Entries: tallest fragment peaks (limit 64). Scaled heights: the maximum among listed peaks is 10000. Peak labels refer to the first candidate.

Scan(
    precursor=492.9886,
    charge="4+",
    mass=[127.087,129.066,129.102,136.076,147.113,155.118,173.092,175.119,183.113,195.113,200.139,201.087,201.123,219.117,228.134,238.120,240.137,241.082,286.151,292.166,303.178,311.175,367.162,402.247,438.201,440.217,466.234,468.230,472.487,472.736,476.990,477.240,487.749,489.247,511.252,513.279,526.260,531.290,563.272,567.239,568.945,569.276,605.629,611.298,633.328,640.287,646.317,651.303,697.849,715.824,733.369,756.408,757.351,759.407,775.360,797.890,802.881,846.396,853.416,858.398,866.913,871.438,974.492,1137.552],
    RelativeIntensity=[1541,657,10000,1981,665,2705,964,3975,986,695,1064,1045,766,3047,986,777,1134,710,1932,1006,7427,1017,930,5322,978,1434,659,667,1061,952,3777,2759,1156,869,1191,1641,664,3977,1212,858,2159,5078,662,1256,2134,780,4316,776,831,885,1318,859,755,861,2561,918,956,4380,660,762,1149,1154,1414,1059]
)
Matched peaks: 175.119 y1 +R, 303.178 y2 +Q, 402.247 y3 +V, 531.290 y4 +E, 646.317 y5 +D, 775.360 y6 +E, 846.396 y7 +A, 974.492 y8 +K, 487.749 y8++, 1137.552 y9 +Y, 569.276 y9++, 633.328 y10++ +K, 697.849 y11++ +E, 733.369 y12++ +A, 489.247 y12+++, 797.890 y13++ +E, 286.151 y2-NH3, 513.279 y4-H2O, 757.351 y6-H2O, 183.113 b2-CH4SO, 440.217 b4-CH4SO, 511.252 b5-CH4SO, 219.117 a2, 476.990 prec-CH4SO++++, 173.092 internal-EA-CO, 200.139 internal-KA, 201.087 internal-EA, 228.134 internal-VQ, 292.166 internal-KY, 136.076 imm Y, 477.240 prec-CH4SO++++ M+1
Shortlist:
1) M(ox)VQEAEKYKAEDEVQR, confident, 99%
Calculated monoisotopic mass: 1967.9259 Da
Precursor error: -0.3 ppm
From protein: Heat shock 70 kDa protein 1A (HSPA1A, P0DMV8)
Protein positions: 518-533
Taxon: Homo sapiens

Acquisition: The sample was obtained from Homo sapiens. Cells grown 72 h, crosslinked with DTBP, lysed in RIPA, cell bodies washed off, adhesion complexes scraped, acetone-precipitated, in-gel trypsin digested; nanoLC-MS/MS (UltiMate 3000, Q Exactive HF, 60 min gradient), Mascot/Scaffold spectral counting. Recorded for this sample: material: integrin adhesion complexes from keratinocytes; time: 72 h culture; extract: DTBP-crosslinked integrin adhesion complex isolation, in-gel trypsin digestion. Enzymatic digestion was performed using trypsin. Measurements were performed with Q Exactive HF as the instrument.